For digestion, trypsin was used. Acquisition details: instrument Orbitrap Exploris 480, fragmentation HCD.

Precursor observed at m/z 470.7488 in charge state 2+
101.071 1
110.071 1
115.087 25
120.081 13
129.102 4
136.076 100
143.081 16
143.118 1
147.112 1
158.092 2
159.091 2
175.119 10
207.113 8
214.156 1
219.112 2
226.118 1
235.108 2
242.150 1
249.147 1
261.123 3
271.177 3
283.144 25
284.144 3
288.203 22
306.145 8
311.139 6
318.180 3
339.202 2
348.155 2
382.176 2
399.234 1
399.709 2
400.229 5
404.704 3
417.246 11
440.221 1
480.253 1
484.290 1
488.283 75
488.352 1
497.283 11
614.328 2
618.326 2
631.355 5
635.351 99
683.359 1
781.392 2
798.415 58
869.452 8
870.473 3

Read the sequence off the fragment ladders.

Neutral mass 939.483 Da (precursor m/z 470.7488, 2+).

y-ion ladder, read starting at the C-terminus, from H2O plus a proton (19.018):
y1 175.119: +156.101 = R
y2 288.203: +113.084 = L/I
y3 417.246: +129.043 = E
y4 488.283: +71.037 = A
y5 635.351: +147.068 = F
y6 798.415: +163.064 = Y
y7 869.452: +71.037 = A
What is left from the last y ion to MH+: 71.04 = A

Stepping through the b ions from the N-terminus, beginning from a proton (1.007):
b2 143.081: +142.074 = a gap consistent with A + A
b3 306.145: +163.064 = Y

So the match is AAYFAELR, and its mass works out to 939.481 Da. Note that the steps do not separate L from I.

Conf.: 0.99
Interpreted peaks: 136.076: imm(Y), 635.351: y5, 488.283: y4, 798.415: y6, 115.087: a2, 283.144: internal-YF-28, 288.203: y2, 143.081: b2, 120.081: imm(F), 417.246: y3, 175.119: y1, 306.145: b3, 207.113: internal-AY-28, 869.452: y7, 311.139: internal-YF, 271.177: y2-17, 318.180: y5(2+), 348.155: internal-FAE, 399.709: y6(2+), 781.392: y6-17, 219.112: internal-FA, 158.092: y1-17, 235.108: internal-AY, 382.176: internal-AYF, 618.326: y5-17, 399.234: y3-18